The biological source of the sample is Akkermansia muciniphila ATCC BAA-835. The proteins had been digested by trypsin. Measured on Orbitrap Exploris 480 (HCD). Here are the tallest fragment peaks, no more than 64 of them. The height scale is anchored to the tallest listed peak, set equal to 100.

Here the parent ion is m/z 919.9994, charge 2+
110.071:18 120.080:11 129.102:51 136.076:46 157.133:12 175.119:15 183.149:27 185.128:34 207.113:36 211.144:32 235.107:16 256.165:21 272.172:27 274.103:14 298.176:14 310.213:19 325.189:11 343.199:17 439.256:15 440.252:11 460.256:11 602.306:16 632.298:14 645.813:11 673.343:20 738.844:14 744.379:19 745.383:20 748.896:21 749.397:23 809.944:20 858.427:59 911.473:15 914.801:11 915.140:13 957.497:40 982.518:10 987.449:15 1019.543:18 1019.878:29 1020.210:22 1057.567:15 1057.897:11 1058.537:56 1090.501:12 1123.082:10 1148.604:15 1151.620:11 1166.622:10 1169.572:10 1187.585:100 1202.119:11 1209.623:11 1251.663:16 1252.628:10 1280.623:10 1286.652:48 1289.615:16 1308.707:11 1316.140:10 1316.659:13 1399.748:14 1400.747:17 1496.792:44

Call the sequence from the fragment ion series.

The uncharged mass of the precursor at m/z 919.9994 (2+) is 1837.984 Da.

For the y series, read from the C-terminus and start from water plus a proton (19.018):
y1 175.119: +156.101 = R
y2 272.172: +97.053 = P
y ion 602.306: +330.134 = residues not identified by this step
y ion 673.343: +71.037 = A
y ion 744.379: +71.036 = A
y ion 858.427: +114.048 = N
y ion 957.497: +99.070 = V
y ion 1058.537: +101.040 = T
y ion 1187.585: +129.048 = E
y ion 1286.652: +99.067 = V
y ion 1399.748: +113.096 = L/I
y ion 1496.792: +97.044 = P
Going from the last y ion to the whole peptide (MH+): 342.20 = possibly R + W

b ladder, read from the N-terminal end, beginning with a proton (1.007):
b2 185.128: +184.121 = possibly A + L/I
b3 256.165: +71.037 = A
b4 343.199: +87.034 = S
b5 440.252: +97.053 = P

These steps get as far as <184.121>ASPLVETVNAA<330.134>PR, leaving the gaps open. L is written for L/I.

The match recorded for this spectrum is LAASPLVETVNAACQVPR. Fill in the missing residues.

LA accounts for the 184.121 gap (calc. 184.121).
CQV accounts for the 330.134 gap (calc. 330.136).
The whole peptide comes to 1837.972 Da, against 1837.984 measured.

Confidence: 99%
Annotation: 157.133 is a2, 175.119 is y1, 183.149 is int PL-CO, 185.128 is b2, 211.144 is int PL, 256.165 is b3, 272.172 is y2, 298.176 is int SPL, 310.213 is int PLV, 325.189 is b4-H2O, 343.199 is b4, 439.256 is int PLVE, 440.252 is b5, 602.306 is y5, 673.343 is y6, 744.379 is y7, 748.896 is y14^2+, 749.397 is y14^2+ isotope, 858.427 is y8, 911.473 is parent-NH3^2+, 957.497 is y9, 1058.537 is y10, 1169.572 is y11-H2O, 1187.585 is y11, 1286.652 is y12, 1399.748 is y13, 1400.747 is y13 isotope, 1496.792 is y14